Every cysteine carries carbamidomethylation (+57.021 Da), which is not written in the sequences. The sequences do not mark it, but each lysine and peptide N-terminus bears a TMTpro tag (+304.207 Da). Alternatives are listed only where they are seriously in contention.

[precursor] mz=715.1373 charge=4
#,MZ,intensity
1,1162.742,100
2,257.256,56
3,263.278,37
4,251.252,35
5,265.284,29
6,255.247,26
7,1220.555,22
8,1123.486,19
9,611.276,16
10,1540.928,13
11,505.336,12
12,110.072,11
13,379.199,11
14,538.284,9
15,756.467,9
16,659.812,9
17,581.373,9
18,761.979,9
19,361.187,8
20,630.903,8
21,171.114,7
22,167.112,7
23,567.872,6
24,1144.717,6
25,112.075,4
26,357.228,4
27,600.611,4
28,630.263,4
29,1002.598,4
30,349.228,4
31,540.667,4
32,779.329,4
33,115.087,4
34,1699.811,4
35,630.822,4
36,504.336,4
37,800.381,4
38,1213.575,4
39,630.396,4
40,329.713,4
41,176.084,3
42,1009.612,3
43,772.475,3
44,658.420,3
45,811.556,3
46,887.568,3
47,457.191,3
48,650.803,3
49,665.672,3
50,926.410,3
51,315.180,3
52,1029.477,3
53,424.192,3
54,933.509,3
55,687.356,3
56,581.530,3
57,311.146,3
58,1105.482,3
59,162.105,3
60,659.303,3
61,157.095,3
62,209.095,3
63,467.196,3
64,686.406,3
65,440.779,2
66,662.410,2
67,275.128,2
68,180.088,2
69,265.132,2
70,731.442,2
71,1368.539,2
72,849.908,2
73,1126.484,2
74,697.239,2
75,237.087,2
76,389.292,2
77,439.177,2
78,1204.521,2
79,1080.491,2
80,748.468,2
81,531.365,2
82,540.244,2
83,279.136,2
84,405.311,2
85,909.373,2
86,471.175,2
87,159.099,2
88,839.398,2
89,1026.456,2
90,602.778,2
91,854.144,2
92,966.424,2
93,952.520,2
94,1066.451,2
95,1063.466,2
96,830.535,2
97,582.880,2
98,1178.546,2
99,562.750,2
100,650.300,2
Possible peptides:
1. TVPQKPPPSPPPTEEEPEHR (0.90)
PTMs: only the fixed ones
Mass error: -2.3 ppm
Matched intensity: 34%
Measured neutral mass: 2856.520 Da
Matched peaks:
- y8, 1026.46
- y9, 1123.49
- y10, 1220.56
- y11^2+, 659.30
- b2, 505.34
- b5, 1162.74
- b6^2+, 630.40
- b9, 1540.93
- y3-NH3, 424.19
- y5-NH3, 650.30
- y6-NH3, 779.33
- y9-H2O, 1105.48
- y11-NH3^2+, 650.80
- y15-H2O^2+, 839.40
- b5-H2O, 1144.72
- b9-H2O^2+, 761.98
- internal PPPS, 379.20
- internal PTEE, 457.19
- internal PQK, 658.42
- imm. H, 110.07

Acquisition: Biological source: Cricetulus griseus. Proteins were proteolysed with trypsin. The data come from timsTOF Pro.